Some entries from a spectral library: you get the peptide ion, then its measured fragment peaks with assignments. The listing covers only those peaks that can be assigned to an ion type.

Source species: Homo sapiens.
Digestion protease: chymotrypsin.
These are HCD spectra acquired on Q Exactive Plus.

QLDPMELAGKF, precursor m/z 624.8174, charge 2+
101.0712 | 22 <a1>
120.0808 | 70 <immonium F>
166.0860 | 40 <y1>
186.1233 | 100 <int(GK)>
214.1546 | 90 <a2>
224.1390 | 23 <b2-H2O>
225.1229 | 48 <b2-NH3>
242.1490 | 30 <b2>
257.1602 | 28 <int(AGK)>
294.1823 | 25 <y2>
339.1668 | 63 <b3-H2O>
351.2021 | 44 <y3>
358.1426 | 54 <int(PME)>
422.2383 | 49 <y4>
437.2030 | 40 <b4-NH3>
446.7321 | 48 <y8(2+)>
471.2239 | 25 <int(PMEL)>
535.3242 | 39 <y5>
542.2671 | 27 <int(PMELA)>
615.8119 | 48 <parent-H2O(2+)>
664.3652 | 34 <y6>
696.3021 | 30 <b6-H2O>
809.3834 | 24 <b7-H2O>
880.4159 | 25 <b8-H2O>
892.4576 | 88 <y8>
937.4500 | 22 <b9-H2O>
1007.4832 | 43 <y9>
Reliability: 0.99

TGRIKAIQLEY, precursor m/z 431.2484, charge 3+
101.0712 | 9 <immonium Q>
102.0551 | 22 <immonium E>
136.0755 | 100 <immonium Y>
182.0809 | 92 <y1>
242.1493 | 8 <int(IQ)>
293.1124 | 22 <y2-H2O>
370.7448 | 8 <b7(2+)>
425.7666 | 8 <b8-H2O(2+)>
426.2580 | 17 <b8-NH3(2+)>
434.7729 | 12 <b8(2+)>
556.3566 | 7 <b5>
627.3962 | 9 <b6>
740.4739 | 11 <b7>
851.5069 | 12 <b8-NH3>
868.5385 | 8 <b8>
Reliability: 0.99

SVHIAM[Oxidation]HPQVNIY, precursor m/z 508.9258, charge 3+
110.0714 | 31 <immonium H>
136.0754 | 100 <immonium Y>
159.1125 | 14 <a2>
182.0808 | 93 <y1>
223.1563 | 7 <int(HI-CO)>
226.1178 | 15 <int(PQ)>
251.1496 | 7 <int(HI)>
306.1549 | 14 <b3-H2O>
324.1657 | 45 <b3>
437.2488 | 14 <b4>
439.2287 | 18 <int(PQVN)>
558.7836 | 21 <b10(2+)>
615.8048 | 48 <b11(2+)>
655.3201 | 6 <b6>
764.3883 | 5 <a7>
792.3789 | 15 <b7>
Reliability: 0.99

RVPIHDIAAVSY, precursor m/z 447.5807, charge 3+
110.0715 | 45 <immonium H>
120.0808 | 62 <b2-NH3(2+)>
136.0755 | 87 <immonium Y>
182.0809 | 97 <y1>
269.1123 | 27 <y2>
302.1882 | 15 <b5(2+)>
359.7026 | 95 <b6(2+)>
416.2446 | 55 <b7(2+)>
451.7630 | 100 <b8(2+)>
487.2823 | 44 <b9(2+)>
718.3969 | 12 <b6>
Reliability: 0.99

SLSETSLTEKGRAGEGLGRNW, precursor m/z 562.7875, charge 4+
159.0914 | 6 <immonium W>
173.1281 | 100 <a2>
189.0865 | 15 <int(TS)>
201.1229 | 21 <b2>
205.0967 | 11 <y1>
217.0812 | 17 <int(SE)>
586.8008 | 8 <y11(2+)>
611.3192 | 21 <y17(3+)>
650.8415 | 9 <y12(2+)>
654.3303 | 7 <y18(3+)>
683.3422 | 44 <y19(3+)>
715.3675 | 11 <y13(2+)>
765.8901 | 31 <y14(2+)>
822.4385 | 11 <y15(2+)>
865.9453 | 14 <y16(2+)>
916.4709 | 26 <y17(2+)>
Reliability: 0.99